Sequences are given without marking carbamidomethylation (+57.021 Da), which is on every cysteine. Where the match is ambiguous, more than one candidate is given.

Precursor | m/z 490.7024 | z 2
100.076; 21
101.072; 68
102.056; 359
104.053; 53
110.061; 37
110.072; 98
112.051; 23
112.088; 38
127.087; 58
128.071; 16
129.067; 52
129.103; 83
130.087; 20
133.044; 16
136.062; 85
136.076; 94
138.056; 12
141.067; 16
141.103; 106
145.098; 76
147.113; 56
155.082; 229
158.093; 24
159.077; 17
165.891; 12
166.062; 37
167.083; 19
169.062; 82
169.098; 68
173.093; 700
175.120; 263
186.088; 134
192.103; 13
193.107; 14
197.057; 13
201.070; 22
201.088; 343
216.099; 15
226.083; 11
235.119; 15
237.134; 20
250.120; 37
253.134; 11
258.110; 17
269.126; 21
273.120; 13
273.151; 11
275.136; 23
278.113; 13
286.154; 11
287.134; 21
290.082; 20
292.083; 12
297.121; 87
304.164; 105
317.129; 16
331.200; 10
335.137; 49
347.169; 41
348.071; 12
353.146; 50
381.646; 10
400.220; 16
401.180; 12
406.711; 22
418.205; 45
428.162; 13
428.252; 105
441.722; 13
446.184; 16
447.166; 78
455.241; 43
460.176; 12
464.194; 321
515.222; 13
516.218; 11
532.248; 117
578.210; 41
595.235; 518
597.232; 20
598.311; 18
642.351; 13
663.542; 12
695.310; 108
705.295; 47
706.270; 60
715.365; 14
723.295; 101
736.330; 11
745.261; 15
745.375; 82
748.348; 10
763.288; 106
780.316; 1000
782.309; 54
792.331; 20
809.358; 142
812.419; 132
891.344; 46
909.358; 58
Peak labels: 175.120: y1; 304.164: y2; 464.194: y3; 595.235: y4; 723.295: y5; 780.316: y6; 909.358: y7; 201.088: b2; 258.110: b3; 158.093: y1-NH3; 286.154: y2-H2O; 287.134: y2-NH3; 446.184: y3-H2O; 447.166: y3-NH3; 578.210: y4-NH3; 706.270: y5-NH3; 353.146: y5-H2O²⁺; 763.288: y6-NH3; 891.344: y7-H2O; 173.093: a2; 186.088: int GQ; 290.082: int CE; 317.129: int GQM; 101.072: imm Q; 102.056: imm E; 104.053: imm M; 112.088: imm R-NH3; 133.044: imm C(cam)
Call: AEGQMCER, highly likely
Modified residues: only the fixed ones; Monoisotopic mass: 979.3852 Da; Intensity explained: 61%; Protein: Isoleucine--tRNA ligase (ileS, A0AAP4DIM3); Location: 883-890; Taxon: Bacillus amyloliquefaciens; Residues the ladder does not order: none

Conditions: organism=Bacillus amyloliquefaciens. The sample: strain: Ba168 (CGMCC 6462); material: culture supernatant proteins; medium: inorganic nitrogen medium (glucose, ammonium sulfate); time: 72 h; extract: ammonium sulfate precipitate, tryptic digest. Enzymatic digestion was performed using trypsin. MS/MS acquired on Q Exactive.